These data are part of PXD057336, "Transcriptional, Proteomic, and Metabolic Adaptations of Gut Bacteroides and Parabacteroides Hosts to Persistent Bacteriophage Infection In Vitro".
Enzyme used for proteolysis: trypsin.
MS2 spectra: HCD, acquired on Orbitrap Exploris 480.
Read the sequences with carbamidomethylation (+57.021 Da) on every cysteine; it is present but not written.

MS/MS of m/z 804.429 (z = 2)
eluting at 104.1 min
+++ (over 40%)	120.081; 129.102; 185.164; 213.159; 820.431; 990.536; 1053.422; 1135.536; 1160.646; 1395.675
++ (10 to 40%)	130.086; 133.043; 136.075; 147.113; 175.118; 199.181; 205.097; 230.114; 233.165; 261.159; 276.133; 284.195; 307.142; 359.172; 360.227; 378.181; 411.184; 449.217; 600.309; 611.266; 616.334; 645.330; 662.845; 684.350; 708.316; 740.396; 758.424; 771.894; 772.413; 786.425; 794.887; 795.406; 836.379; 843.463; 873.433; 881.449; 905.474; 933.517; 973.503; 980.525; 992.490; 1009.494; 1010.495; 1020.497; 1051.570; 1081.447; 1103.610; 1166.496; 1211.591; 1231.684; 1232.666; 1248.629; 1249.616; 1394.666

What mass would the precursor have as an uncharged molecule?
The neutral mass is 1606.843 Da, from (m/z − 1.00728) × 2.

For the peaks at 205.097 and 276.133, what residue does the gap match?
The residue mass of alanine (A) is 71.037, which matches the gap of 71.036.

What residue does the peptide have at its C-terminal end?
K (lysine).

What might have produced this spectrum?
#1 FGATAGLGLGFNLNQK [confident, 99%]

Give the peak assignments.
120.081 F immonium, 129.102 y1-H2O, 130.086 y1-NH3, 147.113 y1, 205.097 b2, 230.114 int(GAT), 276.133 b3, 284.195 int(LGL), 359.172 b4-H2O, 600.309 b7-H2O, 616.334 y5, 820.431 y7, 933.517 y8, 973.503 y9-NH3, 990.536 y9, 1103.610 y10, 1160.646 y11, 1231.684 y12
Probable co-eluting peptide: QIADEAMDAAACIGCGACVAACK (3+), giving 307.142 y2, 378.181 y3, 449.217 y4, 708.316 y6, 836.379 y8, 1053.422 y10